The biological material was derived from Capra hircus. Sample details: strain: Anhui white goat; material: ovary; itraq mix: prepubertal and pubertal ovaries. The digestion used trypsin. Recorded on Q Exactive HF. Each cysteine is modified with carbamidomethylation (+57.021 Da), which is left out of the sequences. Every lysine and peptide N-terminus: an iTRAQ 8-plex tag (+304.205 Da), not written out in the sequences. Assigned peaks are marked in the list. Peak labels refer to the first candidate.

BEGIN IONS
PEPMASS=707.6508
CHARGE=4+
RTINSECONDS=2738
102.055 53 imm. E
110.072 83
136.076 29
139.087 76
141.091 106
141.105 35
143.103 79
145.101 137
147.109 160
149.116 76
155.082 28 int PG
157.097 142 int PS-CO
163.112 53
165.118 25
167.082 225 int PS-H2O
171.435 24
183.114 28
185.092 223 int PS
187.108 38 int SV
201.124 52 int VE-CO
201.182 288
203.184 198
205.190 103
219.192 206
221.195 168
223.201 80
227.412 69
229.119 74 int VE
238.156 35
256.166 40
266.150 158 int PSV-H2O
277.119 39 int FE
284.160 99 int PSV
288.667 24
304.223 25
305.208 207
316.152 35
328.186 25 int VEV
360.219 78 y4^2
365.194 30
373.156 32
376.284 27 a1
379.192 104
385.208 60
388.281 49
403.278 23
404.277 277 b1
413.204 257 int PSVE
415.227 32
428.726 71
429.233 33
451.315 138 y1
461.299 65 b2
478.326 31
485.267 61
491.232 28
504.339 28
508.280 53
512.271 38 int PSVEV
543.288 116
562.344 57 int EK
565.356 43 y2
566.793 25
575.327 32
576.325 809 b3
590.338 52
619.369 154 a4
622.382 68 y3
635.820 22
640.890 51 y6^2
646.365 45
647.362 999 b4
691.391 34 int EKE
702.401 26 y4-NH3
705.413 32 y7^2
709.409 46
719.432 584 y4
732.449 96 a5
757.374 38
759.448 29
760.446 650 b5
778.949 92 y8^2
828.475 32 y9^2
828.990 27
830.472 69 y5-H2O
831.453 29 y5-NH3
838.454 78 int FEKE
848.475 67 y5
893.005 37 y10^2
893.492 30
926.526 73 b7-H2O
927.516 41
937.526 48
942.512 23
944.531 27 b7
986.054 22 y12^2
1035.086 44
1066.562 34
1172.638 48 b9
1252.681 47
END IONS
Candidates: {"VGDAIPSVEVFEKEPGNK": 0.99}
Chemical formula: C106[13C]21H207N30[15N]3O38
Monoisotopic mass: 2826.5895 Da
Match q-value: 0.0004
Order taken from the database: none